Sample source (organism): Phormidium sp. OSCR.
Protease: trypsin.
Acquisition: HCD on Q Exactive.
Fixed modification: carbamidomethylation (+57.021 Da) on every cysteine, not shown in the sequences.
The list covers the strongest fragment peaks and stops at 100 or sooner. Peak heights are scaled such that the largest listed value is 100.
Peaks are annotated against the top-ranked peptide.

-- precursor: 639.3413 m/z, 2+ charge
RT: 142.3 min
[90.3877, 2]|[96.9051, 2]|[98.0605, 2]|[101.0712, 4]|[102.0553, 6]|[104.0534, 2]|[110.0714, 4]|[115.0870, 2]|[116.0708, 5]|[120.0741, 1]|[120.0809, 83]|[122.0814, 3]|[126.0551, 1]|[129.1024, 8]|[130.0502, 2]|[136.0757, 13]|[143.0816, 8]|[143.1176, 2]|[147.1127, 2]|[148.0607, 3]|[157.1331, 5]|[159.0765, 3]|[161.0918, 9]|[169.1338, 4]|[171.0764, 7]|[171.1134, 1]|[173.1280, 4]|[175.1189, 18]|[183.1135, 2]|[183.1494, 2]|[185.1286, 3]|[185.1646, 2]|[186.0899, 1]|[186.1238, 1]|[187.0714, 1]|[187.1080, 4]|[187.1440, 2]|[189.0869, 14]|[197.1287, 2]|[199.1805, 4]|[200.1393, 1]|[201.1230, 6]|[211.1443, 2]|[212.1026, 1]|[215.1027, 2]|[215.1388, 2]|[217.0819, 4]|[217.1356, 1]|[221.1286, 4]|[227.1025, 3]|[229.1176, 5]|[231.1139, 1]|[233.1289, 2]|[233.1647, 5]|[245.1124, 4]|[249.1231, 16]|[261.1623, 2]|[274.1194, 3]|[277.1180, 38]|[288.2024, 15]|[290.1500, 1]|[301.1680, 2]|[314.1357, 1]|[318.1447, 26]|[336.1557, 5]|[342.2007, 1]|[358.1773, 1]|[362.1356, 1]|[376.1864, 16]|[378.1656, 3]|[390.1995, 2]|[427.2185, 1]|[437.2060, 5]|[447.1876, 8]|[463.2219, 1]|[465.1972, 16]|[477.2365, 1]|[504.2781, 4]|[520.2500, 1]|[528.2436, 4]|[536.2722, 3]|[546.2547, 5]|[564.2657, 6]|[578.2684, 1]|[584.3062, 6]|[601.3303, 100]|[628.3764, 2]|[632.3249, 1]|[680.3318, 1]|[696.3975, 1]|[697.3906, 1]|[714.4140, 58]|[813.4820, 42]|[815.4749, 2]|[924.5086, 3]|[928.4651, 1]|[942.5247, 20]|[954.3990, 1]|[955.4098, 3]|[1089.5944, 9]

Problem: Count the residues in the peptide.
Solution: Length: 11 residues.

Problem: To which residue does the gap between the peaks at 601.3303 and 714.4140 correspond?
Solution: Delta = 113.0837; match: leucine or isoleucine (L/I) (residue mass 113.0841).

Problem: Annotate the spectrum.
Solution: y1 175.1189, y2 288.2024, y4 504.2781, y5 601.3303, y5^2+ 301.1680, y6 714.4140, y7 813.4820, y8 942.5247, y9 1089.5944, b2 189.0869, b3 336.1557, b4 465.1972, b5 564.2657, y5-NH3 584.3062, y6-H2O 696.3975, y6-NH3 697.3906, y8-H2O 924.5086, b2-H2O 171.0764, b3-H2O 318.1447, b4-H2O 447.1876, b5-H2O 546.2547, a2 161.0918, a4 437.2060, a5 536.2722, internal LP-CO 183.1494, internal EV-CO 201.1230, internal LP 211.1443, internal SE 217.0819, internal TF-CO 221.1286, internal EV 229.1176, internal TF-H2O 231.1139, internal TF 249.1231, internal FE 277.1180, internal PSE 314.1357, internal EVL 342.2007, internal FEV-H2O 358.1773, internal FEV 376.1864, internal TFE 378.1656, internal LPSE 427.2185, internal TFEV 477.2365, E immonium 102.0553, F immonium 120.0809

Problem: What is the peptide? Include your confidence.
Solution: STFEVLPSELR
Estimated probability: 99%

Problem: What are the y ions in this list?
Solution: y1, y2, y4, y5, y6, y7, y8 and y9.

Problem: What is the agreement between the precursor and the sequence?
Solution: Computed m/z 639.3404, giving +1.4 ppm error.